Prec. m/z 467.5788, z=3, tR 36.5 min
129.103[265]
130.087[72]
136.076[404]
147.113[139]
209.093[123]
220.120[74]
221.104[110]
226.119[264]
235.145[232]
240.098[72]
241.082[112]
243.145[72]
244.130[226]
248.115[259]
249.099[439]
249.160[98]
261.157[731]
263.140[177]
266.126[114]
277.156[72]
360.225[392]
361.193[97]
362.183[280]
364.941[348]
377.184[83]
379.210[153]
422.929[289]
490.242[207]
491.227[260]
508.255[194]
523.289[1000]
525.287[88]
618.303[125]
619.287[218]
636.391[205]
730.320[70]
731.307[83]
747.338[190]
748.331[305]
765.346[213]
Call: QHLEQEIYVNK, 0.99
Modified residues: none
Chemical formula: C62H97N17O20
Theoretical neutral mass: 1399.7096 Da
From protein: Kinesin-like protein KIF14 (KIF14, Q15058)
Observed mass: 1399.715 Da
Residues the ladder does not order: Q1-H2, Q5-I7
Fragment matches: {"y1": 147.113, "y2": 261.157, "y3": 360.225, "y4": 523.289, "b2": 266.126, "b3": 379.210, "b4": 508.255, "y1-18": 129.103, "y1-17": 130.087, "y2-18": 243.145, "y2-17": 244.130, "b2-18": 248.115, "b2-17": 249.099, "b3-17": 362.183, "b4-18": 490.242, "b4-17": 491.227, "b5-18": 618.303, "b5-17": 619.287, "b6-18": 747.338, "b6-17": 748.331, "int YV-28": 235.145, "int IY-28": 249.160, "int YV": 263.140, "int IY": 277.156, "int YVN": 377.184, "imm(Y)": 136.076}

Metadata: The sample was taken from Homo sapiens. Protein digestion was performed with trypsin. Peptides were fragmented with HCD.